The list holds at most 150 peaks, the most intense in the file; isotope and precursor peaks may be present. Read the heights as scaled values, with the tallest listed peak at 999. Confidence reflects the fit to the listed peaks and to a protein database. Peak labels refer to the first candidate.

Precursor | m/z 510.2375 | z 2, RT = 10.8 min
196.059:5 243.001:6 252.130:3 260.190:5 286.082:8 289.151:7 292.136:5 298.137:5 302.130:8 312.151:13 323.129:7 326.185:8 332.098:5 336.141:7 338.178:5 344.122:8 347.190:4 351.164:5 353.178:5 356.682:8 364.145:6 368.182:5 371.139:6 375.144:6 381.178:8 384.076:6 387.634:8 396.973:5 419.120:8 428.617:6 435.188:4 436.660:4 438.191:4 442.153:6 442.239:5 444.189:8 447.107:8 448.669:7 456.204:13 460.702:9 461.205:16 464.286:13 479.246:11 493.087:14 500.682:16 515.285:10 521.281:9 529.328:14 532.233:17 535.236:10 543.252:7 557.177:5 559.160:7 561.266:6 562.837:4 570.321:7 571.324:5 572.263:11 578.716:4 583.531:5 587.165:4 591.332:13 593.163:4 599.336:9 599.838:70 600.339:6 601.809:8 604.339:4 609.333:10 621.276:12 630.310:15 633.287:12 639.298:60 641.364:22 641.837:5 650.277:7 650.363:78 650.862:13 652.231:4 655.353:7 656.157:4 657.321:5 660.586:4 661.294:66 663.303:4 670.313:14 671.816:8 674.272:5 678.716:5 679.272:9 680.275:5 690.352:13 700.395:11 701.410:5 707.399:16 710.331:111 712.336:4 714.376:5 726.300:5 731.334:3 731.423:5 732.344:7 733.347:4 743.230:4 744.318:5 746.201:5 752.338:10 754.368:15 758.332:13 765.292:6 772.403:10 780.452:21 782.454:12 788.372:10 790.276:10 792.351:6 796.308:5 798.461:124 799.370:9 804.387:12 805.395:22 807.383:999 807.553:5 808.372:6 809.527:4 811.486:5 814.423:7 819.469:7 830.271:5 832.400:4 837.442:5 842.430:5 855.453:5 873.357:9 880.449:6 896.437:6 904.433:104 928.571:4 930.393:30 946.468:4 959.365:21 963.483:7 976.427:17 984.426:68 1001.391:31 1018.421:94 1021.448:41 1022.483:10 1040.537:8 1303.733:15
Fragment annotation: 347.190 -> y3 +AEK | 639.298 -> y5 +EY | 710.331 -> y6 +A | 807.383 -> y7 +P | 904.433 -> y8 +P | 381.178 -> b4 | 744.318 -> b7 +EYA | 873.357 -> b8 +E | 621.276 -> y5-H2O | 726.300 -> b7-H2O | 298.137 -> PAE internal | 435.188 -> AEYA internal | 461.205 -> PAEY internal
First choice: DPPAEYAEK [98%]
Chemical formula: C45H66N10O17 | Cleavages seen: 7 of 8 | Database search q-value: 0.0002 | Protein match: Tail specific protease domain-containing protein (PDIGIT_LOCUS8955, A0A9W4UJK1) | Organism: Periconia digitata

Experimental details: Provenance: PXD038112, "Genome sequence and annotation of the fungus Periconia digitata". The biological material was derived from Periconia digitata. The sample: strain: Y3 (CNCM I-4278); material: mycelium. enzyme=trypsin. Measured on timsTOF Pro.